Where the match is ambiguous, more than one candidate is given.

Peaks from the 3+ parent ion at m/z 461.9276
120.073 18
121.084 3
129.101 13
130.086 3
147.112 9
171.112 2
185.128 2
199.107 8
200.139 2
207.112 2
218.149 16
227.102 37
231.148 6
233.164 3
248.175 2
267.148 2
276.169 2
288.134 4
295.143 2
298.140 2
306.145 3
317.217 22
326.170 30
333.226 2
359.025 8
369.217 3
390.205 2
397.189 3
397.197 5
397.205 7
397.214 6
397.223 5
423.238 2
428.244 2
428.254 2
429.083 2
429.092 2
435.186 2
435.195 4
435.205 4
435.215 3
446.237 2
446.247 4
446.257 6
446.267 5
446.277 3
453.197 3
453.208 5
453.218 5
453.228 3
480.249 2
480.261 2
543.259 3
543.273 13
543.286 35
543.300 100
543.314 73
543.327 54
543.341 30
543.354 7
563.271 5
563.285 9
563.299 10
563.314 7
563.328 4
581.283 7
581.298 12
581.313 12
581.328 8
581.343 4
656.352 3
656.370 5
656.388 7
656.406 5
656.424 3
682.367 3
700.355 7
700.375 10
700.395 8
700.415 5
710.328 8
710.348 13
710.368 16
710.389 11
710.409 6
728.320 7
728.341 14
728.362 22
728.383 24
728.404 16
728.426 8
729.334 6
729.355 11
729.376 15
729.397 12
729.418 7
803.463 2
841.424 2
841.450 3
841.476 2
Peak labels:
147.112	y1 +K
218.149	y2 +A
317.217	y3 +V
446.257	y4 +E
543.314	y5 +P
656.406	y6 +L
803.463	y7 +F
276.169	b2 +KF
423.238	b3 +F
480.261	b4 +G
581.313	b5 +T
728.383	b6 +F
841.450	b7 +L
129.101	y1-H2O
130.086	y1-NH3
200.139	y2-H2O
428.254	y4-H2O
563.299	b5-H2O
710.368	b6-H2O
248.175	a2
700.375	a6
288.134	internal-FGT-H2O
306.145	internal-FGT
326.170	internal-PEV
397.205	internal-PEVA
Possible identities:
1) KFFGTFLPEVAK (prob. 99%)
Mods: none; Molecular formula: C69H102N14O16; Matched intensity: 29%; Backbone bonds with an ion: 10 of 11; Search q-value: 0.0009; Source protein: Bactericidal permeability-increasing protein (BPI, P17213); Residues: 327-338; Protein's organism: Homo sapiens; Observed mass: 1382.761 Da; Termini: one end was not made by the enzyme; Order taken from the database: K1-F2

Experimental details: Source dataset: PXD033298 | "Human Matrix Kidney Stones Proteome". organism=Homo sapiens. Sample details: material: kidney matrix stone; clinical group: nephrolithiasis; extract: guanidine HCl/EDTA protein extract, tryptic digest. Proteins were proteolysed with trypsin. What were the spectra measured on? Orbitrap Fusion.